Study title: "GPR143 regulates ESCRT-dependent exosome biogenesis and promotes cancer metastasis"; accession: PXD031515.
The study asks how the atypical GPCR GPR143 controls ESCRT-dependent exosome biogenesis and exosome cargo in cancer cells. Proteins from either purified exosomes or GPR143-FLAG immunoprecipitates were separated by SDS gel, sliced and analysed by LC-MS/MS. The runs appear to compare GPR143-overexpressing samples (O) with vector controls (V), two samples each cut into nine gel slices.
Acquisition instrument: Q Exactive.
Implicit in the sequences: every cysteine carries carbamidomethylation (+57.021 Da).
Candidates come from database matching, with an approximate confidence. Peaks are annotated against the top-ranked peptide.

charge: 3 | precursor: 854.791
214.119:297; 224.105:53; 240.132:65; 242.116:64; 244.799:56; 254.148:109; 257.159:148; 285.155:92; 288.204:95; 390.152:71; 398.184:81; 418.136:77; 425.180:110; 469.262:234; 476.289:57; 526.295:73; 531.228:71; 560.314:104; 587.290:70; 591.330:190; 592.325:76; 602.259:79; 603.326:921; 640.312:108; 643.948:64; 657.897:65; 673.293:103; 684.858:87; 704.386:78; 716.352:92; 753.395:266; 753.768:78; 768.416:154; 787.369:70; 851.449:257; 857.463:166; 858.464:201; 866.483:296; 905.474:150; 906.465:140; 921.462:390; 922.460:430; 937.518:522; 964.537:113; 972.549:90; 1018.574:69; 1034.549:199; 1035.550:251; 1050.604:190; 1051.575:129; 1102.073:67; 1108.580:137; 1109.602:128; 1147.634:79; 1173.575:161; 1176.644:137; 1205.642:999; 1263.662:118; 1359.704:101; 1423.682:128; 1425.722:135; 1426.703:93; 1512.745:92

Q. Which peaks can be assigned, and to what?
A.
603.326  y4
704.386  y5 +T
851.449  y6 +F
964.537  y7 +I
1051.575  y8 +S
526.295  y8++
1108.580  y9 +G
1205.642  y10 +P
684.858  y11++ +Y
1425.722  y12 +G
1512.745  y13 +S
905.474  y16++ +LAL
1018.574  y18++ +LL
398.184  b3 +M[+15.9949]IH
640.312  b5 +EL
753.395  b6 +L
866.483  b7 +L
937.518  b8 +A
469.262  b8++
1050.604  b9 +L
1034.549  y8-NH3
560.314  b10-H2O++
1176.644  b11-H2O
224.105  PGS-H2O internal
242.116  PGS internal
1035.550  y8-NH3 M+1
1109.602  y9 M+1
1426.703  y12 M+1

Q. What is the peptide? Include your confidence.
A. M[+15.9949]IHELLLALSGYPGSIFTWNKR
Chance of being right: 99%

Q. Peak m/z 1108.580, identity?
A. The identity of the m/z 1108.580 peak is y9: the last 9 residues (GSIFTWNKR), charge 1+.

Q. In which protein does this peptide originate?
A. Gamma-tubulin complex component 4 (TUBGCP4, Q9UGJ1), residues 1 to 22.

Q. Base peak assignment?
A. The ion y10 gives the peak at m/z 1205.642; it corresponds to the last 10 residues (PGSIFTWNKR), charge 1+.

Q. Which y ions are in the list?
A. y4, y5, y6, y7, y8, y9, y10, y11, y12, y13, y16 and y18.